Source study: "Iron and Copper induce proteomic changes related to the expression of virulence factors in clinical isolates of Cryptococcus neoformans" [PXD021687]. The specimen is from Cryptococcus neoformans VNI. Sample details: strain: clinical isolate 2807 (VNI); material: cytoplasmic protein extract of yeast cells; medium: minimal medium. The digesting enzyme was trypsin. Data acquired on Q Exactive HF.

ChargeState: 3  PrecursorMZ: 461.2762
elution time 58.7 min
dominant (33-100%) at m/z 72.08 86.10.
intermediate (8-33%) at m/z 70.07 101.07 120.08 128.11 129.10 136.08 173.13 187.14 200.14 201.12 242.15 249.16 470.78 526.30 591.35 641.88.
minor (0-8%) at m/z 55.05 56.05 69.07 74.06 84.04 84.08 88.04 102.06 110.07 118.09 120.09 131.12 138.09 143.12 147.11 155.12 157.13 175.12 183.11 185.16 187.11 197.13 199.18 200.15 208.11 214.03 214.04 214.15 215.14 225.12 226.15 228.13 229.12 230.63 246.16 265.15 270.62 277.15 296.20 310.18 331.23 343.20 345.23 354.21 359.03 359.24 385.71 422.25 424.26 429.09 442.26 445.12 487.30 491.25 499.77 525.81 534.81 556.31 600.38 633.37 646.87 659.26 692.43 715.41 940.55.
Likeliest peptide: VTIQPKDLQLAR
Certainty: 99%
Chemical formula: C61H108N18O18; Mass error: -1.5 ppm; Explained intensity: 68%; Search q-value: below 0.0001; Neutral mass: 1380.807 Da
What each peak is:
imm V 72.08
imm L/I 86.10
a2 173.13
b2 201.12
y8^2 470.78
imm Q 101.07
int. IQ 242.15
y11^2 641.88
y9-17^2 526.30
y10^2 591.35
int. TI-28 187.14
imm P 70.07
y9-18^2 525.81
int. TI 215.14
y3 359.24
b3-18 296.20
b2-18 183.11
y1 175.12
int. PK 226.15
y5 600.38
int. TIQ 343.20
imm Q-17 84.04
imm T 74.06
y6 715.41
y4 487.30
y8 940.55
y2 246.16
imm K-17 84.08
y9^2 534.81
int. QPK 354.21
int. TI-18 197.13
imm D 88.04
int. DL 229.12
int. IQ-28 214.15
y7^2 422.25
b4-18 424.26